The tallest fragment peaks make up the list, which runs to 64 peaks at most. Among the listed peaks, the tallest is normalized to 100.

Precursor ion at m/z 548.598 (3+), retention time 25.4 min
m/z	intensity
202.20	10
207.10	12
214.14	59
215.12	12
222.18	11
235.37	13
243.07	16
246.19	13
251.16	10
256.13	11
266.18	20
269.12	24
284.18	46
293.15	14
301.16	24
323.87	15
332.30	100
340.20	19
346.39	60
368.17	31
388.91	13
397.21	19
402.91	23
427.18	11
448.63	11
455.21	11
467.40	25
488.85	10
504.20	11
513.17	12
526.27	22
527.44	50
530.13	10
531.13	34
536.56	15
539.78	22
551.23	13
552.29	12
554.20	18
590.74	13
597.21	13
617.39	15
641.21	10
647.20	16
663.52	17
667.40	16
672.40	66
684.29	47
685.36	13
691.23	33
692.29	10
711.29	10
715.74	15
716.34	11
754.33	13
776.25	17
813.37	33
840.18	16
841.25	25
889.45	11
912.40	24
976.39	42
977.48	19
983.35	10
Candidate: GRPGWHIEC[+57.0215]SAM[+15.9949]VK
Est. probability: 99%
Calculated mass: 1642.7708 Da; Explained intensity: 27%; Backbone bonds with an ion: 10 of 13; Protein match: Cysteine--tRNA ligase (cysS, Q06752); Protein positions: 201-214; Measured neutral mass: 1642.772 Da; Order taken from the database: G1-R2, A11-M12, V13-K14
Identified fragments: [(214.14, "b2"), (246.19, "y2"), (293.15, "b3-H2O"), (346.39, "b6²⁺"), (368.17, "b4"), (402.91, "b7²⁺"), (467.40, "b8²⁺"), (551.23, "y5"), (554.20, "b5"), (590.74, "b10²⁺"), (667.40, "y11²⁺"), (691.23, "b6"), (692.29, "b6 13C"), (711.29, "y6"), (715.74, "y12²⁺"), (840.18, "y7")]

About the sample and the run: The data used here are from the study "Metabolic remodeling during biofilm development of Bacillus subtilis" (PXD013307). Derived from Bacillus subtilis subsp. subtilis NCIB 3610 = ATCC 6051 = DSM 10. Conditions of this sample: strain: NCIB 3610; material: pellicle biofilm cells; time: 32 h. Protein digestion was performed with trypsin. Fragmentation by HCD. Fragment masses are of low resolution, good to about 0.5 m/z.